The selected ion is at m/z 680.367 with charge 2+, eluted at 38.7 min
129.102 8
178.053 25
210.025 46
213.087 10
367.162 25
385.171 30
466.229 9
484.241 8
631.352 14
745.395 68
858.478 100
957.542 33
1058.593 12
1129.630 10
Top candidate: ETATVLNSLNAAR
Confidence: firm, 99%
Molecular formula: C56H98N18O21; Bonds covered: 6 of 12; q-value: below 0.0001; Observed mass: 1358.719 Da
Fragment assignments: b2-H2O = 213.087, b4-H2O = 385.171, b5-H2O = 484.241, y6 = 631.352, y7 = 745.395, y8 = 858.478, y9 = 957.542, y10 = 1058.593, y11 = 1129.630

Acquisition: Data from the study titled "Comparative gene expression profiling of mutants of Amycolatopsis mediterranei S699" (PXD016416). The sample comes from Amycolatopsis mediterranei S699. The sample: material: cells. The protease used was trypsin. Which instrument? Q Exactive.